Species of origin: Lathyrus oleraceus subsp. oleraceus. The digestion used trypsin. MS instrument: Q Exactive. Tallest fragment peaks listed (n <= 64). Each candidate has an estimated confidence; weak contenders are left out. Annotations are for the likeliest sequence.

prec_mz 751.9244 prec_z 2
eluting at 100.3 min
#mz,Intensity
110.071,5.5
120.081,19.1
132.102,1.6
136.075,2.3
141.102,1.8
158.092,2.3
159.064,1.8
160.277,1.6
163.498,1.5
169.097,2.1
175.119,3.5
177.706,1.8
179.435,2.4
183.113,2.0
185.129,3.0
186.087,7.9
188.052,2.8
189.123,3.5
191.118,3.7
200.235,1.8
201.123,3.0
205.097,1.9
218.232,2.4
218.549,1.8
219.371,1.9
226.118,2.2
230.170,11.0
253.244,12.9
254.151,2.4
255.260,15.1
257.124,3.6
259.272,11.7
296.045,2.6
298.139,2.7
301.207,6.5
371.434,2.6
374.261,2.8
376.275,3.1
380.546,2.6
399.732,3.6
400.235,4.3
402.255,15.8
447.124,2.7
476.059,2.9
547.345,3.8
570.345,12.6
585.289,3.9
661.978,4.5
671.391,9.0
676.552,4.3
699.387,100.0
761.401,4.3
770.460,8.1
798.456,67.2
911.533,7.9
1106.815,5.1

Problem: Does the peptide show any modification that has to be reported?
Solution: Yes, as follows: a TMT 6/10/11-plex tag on the N-terminus.

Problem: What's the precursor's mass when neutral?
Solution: Neutral mass: 1501.834 Da; formula: (m/z − 1.00728) × 2.

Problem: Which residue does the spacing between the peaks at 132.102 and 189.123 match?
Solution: Difference 57.021, in line with glycine (G) (residue mass 57.021).

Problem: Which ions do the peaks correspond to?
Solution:
y1 +L 132.102
y2 +G 189.123
b1 +(+229.16)-A 301.207
b2 +T 402.255
b4 +PA 570.345
b5 +E 699.387
b6 +V 798.456
b7 +L 911.533
a2 374.261
a5 671.391
a6 770.460
int(PA-CO) 141.102
int(AN-CO) 158.092
int(PA) 169.097
int(LA) 185.129
int(AN) 186.087
int(FG) 205.097
int(ANA) 257.124
int(PAE) 298.139
immonium F 120.081
intact tag 230.170

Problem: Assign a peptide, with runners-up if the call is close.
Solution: (+229.16)-ATPAEVLANAFGL (confidence 99%)

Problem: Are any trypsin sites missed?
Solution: None present.

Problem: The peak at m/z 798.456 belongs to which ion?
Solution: Ion: b6. m/z: 798.456. Corresponds to the first 6 residues (ATPAEV), charge 1+.